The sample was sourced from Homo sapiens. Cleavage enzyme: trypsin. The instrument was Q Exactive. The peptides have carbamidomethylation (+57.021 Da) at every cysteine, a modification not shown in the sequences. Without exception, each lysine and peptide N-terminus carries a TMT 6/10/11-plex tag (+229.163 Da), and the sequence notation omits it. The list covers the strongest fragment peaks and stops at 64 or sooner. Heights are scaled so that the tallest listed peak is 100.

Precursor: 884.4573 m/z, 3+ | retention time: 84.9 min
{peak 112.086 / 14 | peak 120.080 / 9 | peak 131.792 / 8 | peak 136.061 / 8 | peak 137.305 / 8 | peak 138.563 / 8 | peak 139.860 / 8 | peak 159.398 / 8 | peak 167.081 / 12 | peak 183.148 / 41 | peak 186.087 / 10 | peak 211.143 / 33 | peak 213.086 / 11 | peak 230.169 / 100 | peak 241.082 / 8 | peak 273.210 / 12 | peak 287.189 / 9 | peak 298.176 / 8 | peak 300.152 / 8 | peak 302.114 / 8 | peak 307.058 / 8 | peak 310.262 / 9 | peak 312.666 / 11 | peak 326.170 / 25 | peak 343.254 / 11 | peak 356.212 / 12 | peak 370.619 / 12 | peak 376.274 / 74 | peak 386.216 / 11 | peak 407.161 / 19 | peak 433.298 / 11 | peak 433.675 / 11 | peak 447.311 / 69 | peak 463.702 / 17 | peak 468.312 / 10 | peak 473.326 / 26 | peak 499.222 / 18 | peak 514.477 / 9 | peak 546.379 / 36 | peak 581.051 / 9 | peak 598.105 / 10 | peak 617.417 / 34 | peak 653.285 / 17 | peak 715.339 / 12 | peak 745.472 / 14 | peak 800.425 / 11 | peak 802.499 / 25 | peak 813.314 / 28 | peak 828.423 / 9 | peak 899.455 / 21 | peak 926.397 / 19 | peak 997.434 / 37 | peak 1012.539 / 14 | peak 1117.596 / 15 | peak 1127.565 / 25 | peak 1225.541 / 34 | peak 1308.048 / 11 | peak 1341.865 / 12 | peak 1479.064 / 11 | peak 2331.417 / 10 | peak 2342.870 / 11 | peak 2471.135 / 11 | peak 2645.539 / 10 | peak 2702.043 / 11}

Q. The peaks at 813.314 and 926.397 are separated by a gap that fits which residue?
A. The difference is 113.083, which corresponds to leucine or isoleucine (L/I), residue mass 113.084.

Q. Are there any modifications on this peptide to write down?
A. Yes, namely phosphorylation on S2.

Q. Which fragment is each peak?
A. 376.274 is y1 +K; 447.311 is y2 +A; 546.379 is y3 +V; 617.417 is y4 +A; 745.472 is y6 +GA; 802.499 is y7 +G; 1117.596 is y10 +GEE; 287.189 is b1 +G; 653.285 is b4 +S[+79.9663]QA; 813.314 is b5 +C; 926.397 is b6 +L; 997.434 is b7 +A; 1225.541 is b9 +ID; 356.212 is b2-H3PO4; 715.339 is b5-H3PO4; 828.423 is b6-H3PO4; 899.455 is b7-H3PO4; 1012.539 is b8-H3PO4; 1127.565 is b9-H3PO4; 183.148 is int. PL-CO; 186.087 is int. GGA; 211.143 is int. PL; 213.086 is int. DP; 300.152 is int. AID; 326.170 is int. IDP; 230.169 is whole tag

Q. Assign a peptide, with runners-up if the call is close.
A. GS[+79.9663]QACLAIDPLVGEEGGAAVAK - 99%

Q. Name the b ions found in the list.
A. b1, b4, b5, b6, b7 and b9.

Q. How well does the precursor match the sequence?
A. We calculate m/z 884.4554, so the error is +2.2 ppm.

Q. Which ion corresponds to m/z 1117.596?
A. m/z 1117.596 is labelled y10, which refers to the last 10 residues (GEEGGAAVAK), charge 1+.